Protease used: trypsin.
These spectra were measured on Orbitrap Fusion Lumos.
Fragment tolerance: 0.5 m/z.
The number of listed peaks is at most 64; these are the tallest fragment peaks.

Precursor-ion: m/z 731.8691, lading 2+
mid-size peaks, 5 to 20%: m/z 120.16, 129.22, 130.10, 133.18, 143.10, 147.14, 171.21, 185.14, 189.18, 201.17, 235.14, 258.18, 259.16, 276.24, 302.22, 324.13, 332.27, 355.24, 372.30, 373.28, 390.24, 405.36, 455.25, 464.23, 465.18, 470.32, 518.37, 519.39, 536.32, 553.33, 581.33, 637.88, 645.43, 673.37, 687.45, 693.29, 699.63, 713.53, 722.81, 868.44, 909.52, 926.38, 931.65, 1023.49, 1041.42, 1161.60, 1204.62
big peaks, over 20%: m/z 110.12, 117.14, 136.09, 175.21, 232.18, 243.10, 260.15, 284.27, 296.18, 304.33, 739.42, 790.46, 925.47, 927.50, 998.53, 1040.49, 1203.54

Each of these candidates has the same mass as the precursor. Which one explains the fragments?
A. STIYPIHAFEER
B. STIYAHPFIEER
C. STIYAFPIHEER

STIYAHPFIEER, choice B. Looking at matched b and y ions, we get 9 for A, 15 for B and 13 for C.

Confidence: 99%
Assigned peaks:
  110.12 Imm-H
  120.16 Imm-F
  136.09 Imm-Y
  171.21 b2-H2O
  175.21 y1
  189.18 b2
  284.27 b3-H2O
  302.22 b3
  304.33 y2
  464.23 y7^2
  518.37 b5-H2O
  536.32 b5
  581.33 y9^2
  637.88 y10^2
  673.37 b6
  693.29 y5
  722.81 precursor-H2O^2
  790.46 y6
  909.52 y7-H2O
  927.50 y7
  998.53 y8
  1161.60 y9